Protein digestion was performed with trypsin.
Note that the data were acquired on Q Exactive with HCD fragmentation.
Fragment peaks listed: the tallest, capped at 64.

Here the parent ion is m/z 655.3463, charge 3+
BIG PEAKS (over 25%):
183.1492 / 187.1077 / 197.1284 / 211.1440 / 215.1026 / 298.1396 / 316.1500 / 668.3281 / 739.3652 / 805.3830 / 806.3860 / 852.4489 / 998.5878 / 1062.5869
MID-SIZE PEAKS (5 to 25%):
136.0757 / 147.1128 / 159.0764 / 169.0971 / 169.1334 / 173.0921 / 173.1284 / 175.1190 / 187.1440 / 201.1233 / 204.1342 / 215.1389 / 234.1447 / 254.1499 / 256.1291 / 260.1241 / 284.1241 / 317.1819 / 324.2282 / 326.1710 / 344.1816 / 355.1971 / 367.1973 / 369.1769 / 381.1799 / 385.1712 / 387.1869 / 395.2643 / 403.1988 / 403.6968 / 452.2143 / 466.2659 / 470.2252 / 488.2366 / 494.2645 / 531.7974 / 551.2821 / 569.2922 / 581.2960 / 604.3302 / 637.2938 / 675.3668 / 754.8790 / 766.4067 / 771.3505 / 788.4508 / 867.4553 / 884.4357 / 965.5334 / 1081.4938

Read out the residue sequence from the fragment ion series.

The precursor sits at m/z 655.3463 with charge 3+, so the neutral mass is 1963.017 Da.

y ions read from the C-terminal end; the starting point is water plus a proton (19.018):
y1 147.1128: +128.0950 = K
y2 234.1447: +87.0319 = S
y3 381.1799: +147.0352 = M(+15.99)
y4 494.2645: +113.0846 = L/I
y5 581.2960: +87.0315 = S
y6 668.3281: +87.0321 = S
y7 739.3652: +71.0371 = A
y8 852.4489: +113.0837 = L/I
y9 965.5334: +113.0845 = L/I
y10 1062.5869: +97.0535 = P
What remains between the final y ion and the whole peptide (MH+)? 901.44 = a stretch of undetermined residues

The b-ion series, read from the N-terminus, with a start of 1.007 (one proton):
b2 215.1026: +214.0953 = a gap that fits D + V (order open)
b3 316.1500: +101.0474 = T
b4 387.1869: +71.0369 = A
b5 488.2366: +101.0497 = T

Between the cleavages of b 488.2366 and y 1062.5869, by the precursor mass: 414.21 = a stretch of undetermined residues

Reading, N- to C-terminus: [gap 214.0953]TAT[gap 414.21]PLLASSLM(ox)SK (unresolved stretches are given as masses). Read L as L or I.

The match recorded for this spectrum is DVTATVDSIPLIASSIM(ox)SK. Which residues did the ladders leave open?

The gap of 214.0953 is DV, calculated 214.095.
The gap of 414.21 is VDSI, calculated 414.211.
Its calculated mass is 1963.018 Da, and the precursor gives 1963.017.

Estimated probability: 99%
Annotated peaks:
  147.1128 y1
  159.0764 internal AS
  173.0921 internal TA
  173.1284 internal VT-CO
  183.1492 internal IP-CO
  187.1077 a2
  201.1233 internal VT
  211.1440 internal IP
  215.1026 b2
  234.1447 y2
  298.1396 b3-H2O
  316.1500 b3
  317.1819 y3-CH4SO
  324.2282 internal IPL
  369.1769 b4-H2O
  381.1799 y3
  387.1869 b4
  395.2643 internal PLIA
  470.2252 b5-H2O
  488.2366 b5
  494.2645 y4
  531.7974 y10(2+)
  569.2922 b6-H2O
  581.2960 y5
  604.3302 y6-CH4SO
  668.3281 y6
  675.3668 y7-CH4SO
  739.3652 y7
  771.3505 b8-H2O
  788.4508 y8-CH4SO
  852.4489 y8
  884.4357 b9-H2O
  965.5334 y9
  998.5878 y10-CH4SO
  1062.5869 y10